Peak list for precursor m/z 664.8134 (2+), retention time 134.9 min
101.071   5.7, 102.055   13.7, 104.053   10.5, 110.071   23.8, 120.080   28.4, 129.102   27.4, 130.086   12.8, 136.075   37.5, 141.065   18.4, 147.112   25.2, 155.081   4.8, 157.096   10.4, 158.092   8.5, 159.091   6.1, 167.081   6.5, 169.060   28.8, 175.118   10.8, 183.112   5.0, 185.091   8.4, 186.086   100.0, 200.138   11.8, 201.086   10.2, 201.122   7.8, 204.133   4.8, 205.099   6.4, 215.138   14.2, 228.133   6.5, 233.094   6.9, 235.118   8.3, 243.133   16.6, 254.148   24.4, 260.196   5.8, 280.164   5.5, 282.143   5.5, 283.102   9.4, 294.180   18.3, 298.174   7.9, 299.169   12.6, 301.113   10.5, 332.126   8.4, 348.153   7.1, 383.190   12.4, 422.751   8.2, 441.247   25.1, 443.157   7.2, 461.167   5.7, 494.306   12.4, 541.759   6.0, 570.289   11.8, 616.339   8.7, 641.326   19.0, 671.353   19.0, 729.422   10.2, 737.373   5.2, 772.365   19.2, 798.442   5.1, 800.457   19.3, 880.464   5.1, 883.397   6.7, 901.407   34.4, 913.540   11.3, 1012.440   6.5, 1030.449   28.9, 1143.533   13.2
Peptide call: ANLEEMAEFFK - 99%
Formula: C60H89N13O19S
Calculated monoisotopic mass: 1327.6118 Da
Precursor error: +0.3 ppm
Explained intensity: 60%
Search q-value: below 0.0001
Protein match: EWS RNA-binding protein 1b (ewsr1b, A0A671V4D0)
Residues: 332-342
Neutral mass: 1327.612 Da
Order taken from the database: A1-N2
Fragment annotation: 147.112 = y1 +K; 294.180 = y2 +F; 441.247 = y3 +F; 570.289 = y4 +E; 641.326 = y5 +A; 772.365 = y6 +M; 901.407 = y7 +E; 1030.449 = y8 +E; 1143.533 = y9 +L; 186.086 = b2 +AN; 299.169 = b3 +L; 129.102 = y1-H2O; 130.086 = y1-NH3; 883.397 = y7-H2O; 1012.440 = y8-H2O; 169.060 = b2-NH3; 282.143 = b3-NH3; 158.092 = a2; 200.138 = NL-CO internal; 201.086 = AE internal; 215.138 = LE-CO internal; 228.133 = NL internal; 243.133 = LE internal; 332.126 = EMA internal; 348.153 = AEF internal; 461.167 = EEMA internal; 102.055 = immonium E; 104.053 = immonium M; 120.080 = immonium F

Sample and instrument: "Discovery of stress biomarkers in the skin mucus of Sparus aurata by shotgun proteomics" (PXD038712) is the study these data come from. This one is from Sparus aurata. The peptides come from proteins digested with trypsin. The spectra were recorded on Q Exactive.